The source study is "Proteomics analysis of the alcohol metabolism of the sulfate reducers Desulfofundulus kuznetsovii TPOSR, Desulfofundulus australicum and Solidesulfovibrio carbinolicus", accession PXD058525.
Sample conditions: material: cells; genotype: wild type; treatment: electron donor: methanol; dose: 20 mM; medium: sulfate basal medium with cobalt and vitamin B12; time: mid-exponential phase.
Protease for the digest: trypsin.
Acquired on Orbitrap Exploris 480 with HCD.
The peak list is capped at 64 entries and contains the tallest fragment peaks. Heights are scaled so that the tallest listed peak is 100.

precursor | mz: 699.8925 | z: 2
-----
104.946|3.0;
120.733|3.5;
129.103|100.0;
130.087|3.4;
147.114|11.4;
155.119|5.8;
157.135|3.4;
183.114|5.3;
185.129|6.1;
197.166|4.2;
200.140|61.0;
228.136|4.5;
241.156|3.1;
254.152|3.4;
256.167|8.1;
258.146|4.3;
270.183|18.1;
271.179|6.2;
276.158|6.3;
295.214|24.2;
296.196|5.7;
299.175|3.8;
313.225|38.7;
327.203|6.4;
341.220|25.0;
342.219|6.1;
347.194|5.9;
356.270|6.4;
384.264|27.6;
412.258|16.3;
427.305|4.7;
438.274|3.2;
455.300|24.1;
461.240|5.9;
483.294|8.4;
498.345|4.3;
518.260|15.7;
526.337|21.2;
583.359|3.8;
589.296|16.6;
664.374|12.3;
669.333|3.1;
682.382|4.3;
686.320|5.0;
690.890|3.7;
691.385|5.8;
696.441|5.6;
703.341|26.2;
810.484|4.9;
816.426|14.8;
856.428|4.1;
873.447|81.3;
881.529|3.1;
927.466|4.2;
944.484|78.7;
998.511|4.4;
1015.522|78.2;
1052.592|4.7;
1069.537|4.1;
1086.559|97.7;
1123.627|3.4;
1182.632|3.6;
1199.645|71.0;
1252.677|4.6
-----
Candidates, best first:
1) AKLAAAGLNAGNAEK - near certain, 99%
Modified residues: none
Monoisotopic mass: 1397.7627 Da
Bond coverage: 14 of 14
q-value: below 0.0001
Source protein: 4Fe-4S dicluster domain-containing protein (C3Y92_00575, A0A4V0YQC4)
Observed mass: 1397.770 Da
Order taken from the database: none
Ion assignments: {"147.114": "y1", "276.158": "y2", "347.194": "y3", "461.240": "y4", "518.260": "y5", "589.296": "y6", "703.341": "y7", "816.426": "y8", "873.447": "y9", "944.484": "y10", "1015.522": "y11", "1086.559": "y12", "1199.645": "y13", "664.374": "y14²⁺", "200.140": "b2", "313.225": "b3", "384.264": "b4", "455.300": "b5", "526.337": "b6", "583.359": "b7", "696.441": "b8", "810.484": "b9", "881.529": "b10", "1052.592": "b12", "1123.627": "b13", "1252.677": "b14", "129.103": "y1-H2O", "130.087": "y1-NH3", "258.146": "y2-H2O", "686.320": "y7-NH3", "856.428": "y9-NH3", "927.466": "y10-NH3", "1069.537": "y12-NH3", "183.114": "b2-NH3", "295.214": "b3-H2O", "296.196": "b3-NH3", "438.274": "b5-NH3", "356.270": "a4", "427.305": "a5", "498.345": "a6", "690.890": "precursor-H2O²⁺", "691.385": "precursor-NH3²⁺", "157.135": "LA-CO internal", "185.129": "LA internal", "228.136": "LN internal", "256.167": "LAA internal", "299.175": "LNA internal", "327.203": "LAAA internal"}